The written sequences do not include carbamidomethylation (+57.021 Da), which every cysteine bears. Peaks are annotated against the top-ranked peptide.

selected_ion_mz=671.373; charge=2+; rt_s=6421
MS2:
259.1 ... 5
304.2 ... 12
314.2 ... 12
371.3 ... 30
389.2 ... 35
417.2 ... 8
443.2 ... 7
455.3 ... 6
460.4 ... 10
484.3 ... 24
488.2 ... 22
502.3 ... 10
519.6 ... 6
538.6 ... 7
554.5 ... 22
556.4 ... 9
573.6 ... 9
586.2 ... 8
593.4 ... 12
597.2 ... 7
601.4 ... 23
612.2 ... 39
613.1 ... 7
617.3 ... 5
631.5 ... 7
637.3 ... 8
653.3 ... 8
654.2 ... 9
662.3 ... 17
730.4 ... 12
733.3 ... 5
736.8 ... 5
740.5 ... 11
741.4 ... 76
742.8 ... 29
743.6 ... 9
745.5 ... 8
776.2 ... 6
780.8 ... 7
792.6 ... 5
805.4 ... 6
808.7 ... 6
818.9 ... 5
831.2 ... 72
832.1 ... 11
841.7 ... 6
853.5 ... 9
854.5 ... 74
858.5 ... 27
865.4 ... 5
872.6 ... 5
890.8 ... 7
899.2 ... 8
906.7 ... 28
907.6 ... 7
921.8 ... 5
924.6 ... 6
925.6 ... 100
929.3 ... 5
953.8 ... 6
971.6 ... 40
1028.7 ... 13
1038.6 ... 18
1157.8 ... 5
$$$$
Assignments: {"314.2": "y2 +ER[Label:13C(6)15N(4)]", "371.3": "y3 +G", "484.3": "y4 +I", "612.2": "y5 +Q", "741.4": "y6 +E", "854.5": "y7 +L", "925.6": "y8 +A", "1038.6": "y9 +I", "593.4": "y10^2 +F", "304.2": "b3 +VGF", "417.2": "b4 +I", "488.2": "b5 +A", "601.4": "b6 +L", "730.4": "b7 +E", "858.5": "b8 +Q", "971.6": "b9 +I", "1028.7": "b10 +G", "460.4": "a5", "662.3": "prec-18^2", "613.1": "y5 isotope"}
Interpretation: VGFIALEQIGER[Label:13C(6)15N(4)]
Estimated probability: 99%
Not ruled out: n/a
Mods: a heavy SILAC label on R12; Monoisotopic mass: 1340.7328 Da; Intensity explained: 56%; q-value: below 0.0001; Residues whose order the peaks leave open: V1-G2, E11-R12

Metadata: The analysed material came from Staphylococcus aureus subsp. aureus str. Newman. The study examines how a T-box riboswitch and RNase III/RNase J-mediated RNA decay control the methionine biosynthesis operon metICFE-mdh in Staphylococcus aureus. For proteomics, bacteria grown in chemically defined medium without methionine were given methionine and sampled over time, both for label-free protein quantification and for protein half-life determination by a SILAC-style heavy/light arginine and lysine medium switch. Peptides were generated by digestion with trypsin. Fragmentation type: CID. Low-resolution MS/MS; allow 0.5 m/z on fragment masses.